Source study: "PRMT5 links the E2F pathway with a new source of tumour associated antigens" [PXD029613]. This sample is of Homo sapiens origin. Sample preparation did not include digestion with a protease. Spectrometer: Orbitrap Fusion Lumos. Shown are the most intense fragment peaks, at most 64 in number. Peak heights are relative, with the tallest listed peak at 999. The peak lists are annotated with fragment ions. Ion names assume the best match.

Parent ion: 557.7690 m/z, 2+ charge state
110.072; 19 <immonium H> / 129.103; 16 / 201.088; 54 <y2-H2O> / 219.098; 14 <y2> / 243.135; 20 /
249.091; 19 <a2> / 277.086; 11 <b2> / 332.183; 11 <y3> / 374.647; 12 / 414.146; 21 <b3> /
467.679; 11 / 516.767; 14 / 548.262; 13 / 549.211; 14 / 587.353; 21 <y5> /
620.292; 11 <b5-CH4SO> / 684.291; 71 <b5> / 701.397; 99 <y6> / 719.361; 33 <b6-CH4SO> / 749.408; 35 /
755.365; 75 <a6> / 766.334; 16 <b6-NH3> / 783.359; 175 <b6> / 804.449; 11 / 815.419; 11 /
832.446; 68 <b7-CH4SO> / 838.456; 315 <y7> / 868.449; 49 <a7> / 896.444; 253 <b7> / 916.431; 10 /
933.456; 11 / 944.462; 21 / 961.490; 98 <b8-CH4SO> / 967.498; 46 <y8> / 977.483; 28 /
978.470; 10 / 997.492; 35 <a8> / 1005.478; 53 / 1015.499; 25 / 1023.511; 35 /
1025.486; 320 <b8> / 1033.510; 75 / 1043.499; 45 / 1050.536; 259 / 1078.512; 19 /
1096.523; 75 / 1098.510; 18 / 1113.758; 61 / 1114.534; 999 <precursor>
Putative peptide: M[Oxidation]EHNRVLEA
ID confidence: confident, 99%
Could also be: none found
PTMs: oxidation on M1; Molecular formula: C45H75N15O16S; Calculated monoisotopic mass: 1113.5237 Da; Precursor mass error: -0.2 ppm; Explained intensity: 76%; Bond coverage: 8 of 8; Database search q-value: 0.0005; Protein's organism: Homo sapiens